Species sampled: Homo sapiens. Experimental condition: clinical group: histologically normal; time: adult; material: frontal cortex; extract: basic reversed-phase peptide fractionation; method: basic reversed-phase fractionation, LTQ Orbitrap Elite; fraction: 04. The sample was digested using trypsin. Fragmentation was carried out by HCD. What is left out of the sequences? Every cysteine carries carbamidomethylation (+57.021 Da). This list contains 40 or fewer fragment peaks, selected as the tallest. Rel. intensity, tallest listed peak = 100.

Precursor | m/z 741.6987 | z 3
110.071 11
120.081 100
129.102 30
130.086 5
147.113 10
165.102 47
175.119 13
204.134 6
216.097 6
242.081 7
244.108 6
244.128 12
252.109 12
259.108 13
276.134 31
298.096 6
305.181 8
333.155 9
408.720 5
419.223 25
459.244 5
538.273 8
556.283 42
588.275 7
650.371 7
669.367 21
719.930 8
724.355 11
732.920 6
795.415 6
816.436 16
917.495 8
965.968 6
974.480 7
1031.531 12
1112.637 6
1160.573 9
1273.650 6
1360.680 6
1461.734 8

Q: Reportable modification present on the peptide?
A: No.

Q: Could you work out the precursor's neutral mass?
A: The value is 2222.074 Da, the product of (m/z − 1.00728) and 3.

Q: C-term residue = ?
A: Lysine, i.e. K.

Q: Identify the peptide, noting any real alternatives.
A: FQGWDKTSLENTFIHNTGK 0.99

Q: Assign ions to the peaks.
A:
| m/z | ion |
|---|---|
| 110.071 | imm H |
| 120.081 | imm F |
| 129.102 | y1-H2O |
| 130.086 | y1-NH3 |
| 147.113 | y1 |
| 204.134 | y2 |
| 216.097 | NT internal |
| 244.108 | GW internal |
| 244.128 | DK internal |
| 252.109 | HN internal |
| 259.108 | b2-NH3 |
| 276.134 | b2 |
| 305.181 | y3 |
| 333.155 | b3 |
| 408.720 | y7²⁺ |
| 419.223 | y4 |
| 459.244 | y8²⁺ |
| 538.273 | y5-H2O |
| 556.283 | y5 |
| 588.275 | b10-NH3²⁺ |
| 669.367 | y6 |
| 795.415 | y14²⁺ |
| 816.436 | y7 |
| 965.968 | y17-NH3²⁺ |
| 974.480 | y17²⁺ |
| 1031.531 | y9 |
| 1160.573 | y10 |
| 1273.650 | y11 |
| 1360.680 | y12 |
| 1461.734 | y13 |

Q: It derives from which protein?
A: Receptor-type tyrosine-protein phosphatase zeta (PTPRZ1, P23471), residues 82 to 100.

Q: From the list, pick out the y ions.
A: y1, y2, y3, y4, y5, y6, y7, y8, y9, y10, y11, y12, y13, y14 and y17.

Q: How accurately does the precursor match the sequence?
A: That is an error of -0.6 ppm, since the calculated m/z is 741.6992.

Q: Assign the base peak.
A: m/z 120.081 = imm F; the immonium ion of phenylalanine.